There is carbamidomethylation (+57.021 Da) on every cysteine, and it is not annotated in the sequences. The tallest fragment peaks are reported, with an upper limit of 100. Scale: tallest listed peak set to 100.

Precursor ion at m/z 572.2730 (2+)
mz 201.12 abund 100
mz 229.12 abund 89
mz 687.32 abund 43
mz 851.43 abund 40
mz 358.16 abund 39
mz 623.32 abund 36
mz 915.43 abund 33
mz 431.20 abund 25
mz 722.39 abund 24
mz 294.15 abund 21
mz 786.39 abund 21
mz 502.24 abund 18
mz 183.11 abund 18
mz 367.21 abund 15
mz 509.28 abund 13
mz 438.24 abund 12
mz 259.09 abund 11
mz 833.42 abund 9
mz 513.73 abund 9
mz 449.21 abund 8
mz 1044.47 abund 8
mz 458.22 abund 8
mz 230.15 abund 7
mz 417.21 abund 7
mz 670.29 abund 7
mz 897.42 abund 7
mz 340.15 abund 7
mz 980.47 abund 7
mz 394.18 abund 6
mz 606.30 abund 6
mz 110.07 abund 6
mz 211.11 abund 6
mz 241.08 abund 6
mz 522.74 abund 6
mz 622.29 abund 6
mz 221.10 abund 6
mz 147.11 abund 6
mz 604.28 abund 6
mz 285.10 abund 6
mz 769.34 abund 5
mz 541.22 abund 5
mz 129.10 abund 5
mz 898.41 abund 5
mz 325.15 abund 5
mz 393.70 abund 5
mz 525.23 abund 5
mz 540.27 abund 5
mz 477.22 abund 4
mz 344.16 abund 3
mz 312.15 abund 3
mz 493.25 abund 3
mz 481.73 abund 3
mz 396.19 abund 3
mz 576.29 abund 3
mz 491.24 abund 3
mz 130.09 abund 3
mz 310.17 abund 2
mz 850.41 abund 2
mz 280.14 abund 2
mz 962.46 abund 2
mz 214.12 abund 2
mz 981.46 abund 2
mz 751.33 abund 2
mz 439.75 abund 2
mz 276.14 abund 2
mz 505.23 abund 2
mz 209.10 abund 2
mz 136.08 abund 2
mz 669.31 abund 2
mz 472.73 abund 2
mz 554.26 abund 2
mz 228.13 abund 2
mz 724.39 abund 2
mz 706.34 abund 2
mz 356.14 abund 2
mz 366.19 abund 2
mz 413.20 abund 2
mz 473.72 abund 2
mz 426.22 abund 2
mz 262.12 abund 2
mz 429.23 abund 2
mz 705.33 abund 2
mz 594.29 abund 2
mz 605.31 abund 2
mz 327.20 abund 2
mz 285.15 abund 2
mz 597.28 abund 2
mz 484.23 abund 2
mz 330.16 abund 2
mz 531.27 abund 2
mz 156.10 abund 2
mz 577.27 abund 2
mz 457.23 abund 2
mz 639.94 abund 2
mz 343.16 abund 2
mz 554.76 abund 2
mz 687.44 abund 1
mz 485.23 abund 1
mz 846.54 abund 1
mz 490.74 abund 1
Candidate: VEEVNAAHM[Oxidation]K, probability 99%
Calculated monoisotopic mass: 1142.5390 Da
Error: -6.6 ppm
Intensity explained: 82%
Cleavages seen: 8 of 9
Order not fixed by the main ion series: N5-A6
Identified fragments: 147.11 [y1], 294.15 [y2], 431.20 [y3], 502.24 [y4], 687.32 [y6], 344.16 [y6++], 786.39 [y7], 393.70 [y7++], 915.43 [y8], 458.22 [y8++], 1044.47 [y9], 522.74 [y9++], 229.12 [b2], 358.16 [b3], 457.23 [b4], 850.41 [b8], 129.10 [y1-H2O], 130.09 [y1-NH3], 230.15 [y2-CH4SO], 276.14 [y2-H2O], 367.21 [y3-CH4SO], 413.20 [y3-H2O], 438.24 [y4-CH4SO], 484.23 [y4-H2O], 509.28 [y5-CH4SO], 623.32 [y6-CH4SO], 670.29 [y6-NH3], 722.39 [y7-CH4SO], 851.43 [y8-CH4SO], 897.42 [y8-H2O], 898.41 [y8-NH3], 426.22 [y8-CH4SO++], 449.21 [y8-H2O++], 980.47 [y9-CH4SO], 490.74 [y9-CH4SO++], 513.73 [y9-H2O++], 211.11 [b2-H2O], 340.15 [b3-H2O], 201.12 [a2], 330.16 [a3], 429.23 [a4], 540.27 [precursor-CH4SO++], 209.10 [internal-AH], 214.12 [internal-VN], 241.08 [internal-EE-H2O], 259.09 [internal-EE], 280.14 [internal-AAH], 285.10 [internal-HM[Oxidation]], 356.14 [internal-AHM[Oxidation]], 394.18 [internal-NAAH], 110.07 [imm. H]

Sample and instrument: Organism(s): Homo sapiens. MS2 fragmentation method: HCD.